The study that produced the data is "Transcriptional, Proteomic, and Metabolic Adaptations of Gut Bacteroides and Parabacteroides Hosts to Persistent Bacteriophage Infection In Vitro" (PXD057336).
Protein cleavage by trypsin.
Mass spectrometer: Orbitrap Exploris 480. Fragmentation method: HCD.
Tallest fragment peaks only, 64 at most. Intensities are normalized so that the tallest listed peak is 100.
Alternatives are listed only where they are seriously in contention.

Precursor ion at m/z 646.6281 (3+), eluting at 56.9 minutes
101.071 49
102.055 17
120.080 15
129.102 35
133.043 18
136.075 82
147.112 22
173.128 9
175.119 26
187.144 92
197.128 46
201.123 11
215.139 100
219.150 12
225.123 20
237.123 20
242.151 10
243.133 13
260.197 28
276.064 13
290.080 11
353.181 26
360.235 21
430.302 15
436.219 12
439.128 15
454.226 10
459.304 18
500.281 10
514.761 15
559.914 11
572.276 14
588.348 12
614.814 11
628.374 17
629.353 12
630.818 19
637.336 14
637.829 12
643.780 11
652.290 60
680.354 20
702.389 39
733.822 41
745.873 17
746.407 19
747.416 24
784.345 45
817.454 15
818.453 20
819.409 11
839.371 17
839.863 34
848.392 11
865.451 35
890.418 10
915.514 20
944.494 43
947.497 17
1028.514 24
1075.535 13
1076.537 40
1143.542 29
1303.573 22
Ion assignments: 101.071 immonium Q | 102.055 a1 | 133.043 immonium C(cam) | 136.075 immonium Y | 175.119 y1 | 215.139 a2 | 225.123 b2-H2O | 242.151 internal-LQ | 243.133 b2 | 276.064 internal-C[Carbamidomethyl]D | 353.181 b3-H2O | 360.235 y3 | 439.128 internal-YC[Carbamidomethyl]D | 454.226 b4-H2O | 459.304 y4 | 514.761 y8 2+ | 572.276 y9 2+ | 588.348 y5 | 643.780 y10-NH3 2+ | 652.290 y10 2+ | 702.389 y6 | 733.822 y11 2+ | 784.345 y12 2+ | 839.371 y13-H2O 2+ | 839.863 y13-NH3 2+ | 865.451 y7 | 1028.514 y8 | 1143.542 y9 | 1303.573 y10
Putative peptide: ELQTYC[Carbamidomethyl]DYYNEVGKR, almost certain, 99%
Chemical formula: C84H124N22O29S | Calculated mass: 1936.8625 Da | Precursor error: -0.0 ppm | Intensity explained: 54% | Bonds covered: 12 of 14 | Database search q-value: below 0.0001 | Residues the ladder does not order: E1-L2, G13-K14